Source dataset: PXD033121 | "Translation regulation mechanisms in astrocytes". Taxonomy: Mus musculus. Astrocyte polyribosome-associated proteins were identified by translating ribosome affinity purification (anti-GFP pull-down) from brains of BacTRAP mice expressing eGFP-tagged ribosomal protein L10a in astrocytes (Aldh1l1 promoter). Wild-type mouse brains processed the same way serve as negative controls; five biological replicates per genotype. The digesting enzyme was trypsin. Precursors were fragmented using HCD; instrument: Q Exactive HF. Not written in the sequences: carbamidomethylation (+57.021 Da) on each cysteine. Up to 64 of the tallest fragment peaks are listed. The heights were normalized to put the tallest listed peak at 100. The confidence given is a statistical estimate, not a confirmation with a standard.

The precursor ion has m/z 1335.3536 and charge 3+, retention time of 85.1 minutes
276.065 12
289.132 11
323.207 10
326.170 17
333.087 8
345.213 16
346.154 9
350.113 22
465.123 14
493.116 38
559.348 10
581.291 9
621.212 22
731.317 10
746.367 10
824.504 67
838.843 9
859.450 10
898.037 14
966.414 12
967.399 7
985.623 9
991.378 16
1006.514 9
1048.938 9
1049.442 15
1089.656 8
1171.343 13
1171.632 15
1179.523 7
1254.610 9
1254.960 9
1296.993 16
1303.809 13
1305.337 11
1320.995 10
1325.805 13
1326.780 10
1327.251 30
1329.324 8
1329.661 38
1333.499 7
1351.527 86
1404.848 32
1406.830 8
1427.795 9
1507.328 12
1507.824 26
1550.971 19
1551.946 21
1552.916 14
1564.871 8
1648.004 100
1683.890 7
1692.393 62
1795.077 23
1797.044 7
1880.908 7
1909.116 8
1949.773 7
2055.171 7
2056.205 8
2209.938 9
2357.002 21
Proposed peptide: DCGCKPCICTVPEVSSVFIFPPKPKDVLTITLTPK
How sure: probable, 90%
Other possibilities: none in contention
Monoisotopic mass: 4003.0331 Da
Order not fixed by the main ion series: D1-C2, P6-I8, C9-V11, P12-V14, S15-F18, P22-K23, P24-D26, V27-I30, T31-L32, P34-K35
What each peak is: 345.213 is y3, 559.348 is y5, 985.623 is y9, 1325.805 is y12, 1550.971 is y14, 1648.004 is y15, 824.504 is y15²⁺, 1795.077 is y16, 898.037 is y16²⁺, 1327.251 is y24²⁺, 1507.328 is y27²⁺, 1692.393 is y30²⁺, 276.065 is b2, 333.087 is b3, 493.116 is b4, 621.212 is b5, 991.378 is b8, 1351.527 is b11, 838.843 is b14²⁺, 1048.938 is b18²⁺, 2209.938 is b19, 2357.002 is b20, 1880.908 is b33²⁺, 1683.890 is y30-NH3²⁺, 1333.499 is b11-H2O, 966.414 is b17-H2O²⁺, 465.123 is a4, 1329.324 is p-H2O³⁺, 1329.661 is p-NH3³⁺, 289.132 is internal-CK, 323.207 is internal-PPK, 326.170 is internal-VPE, 346.154 is internal-GCK, 731.317 is internal-PCICTV, 1049.442 is b18²⁺ iso1, 1507.824 is y27²⁺ iso1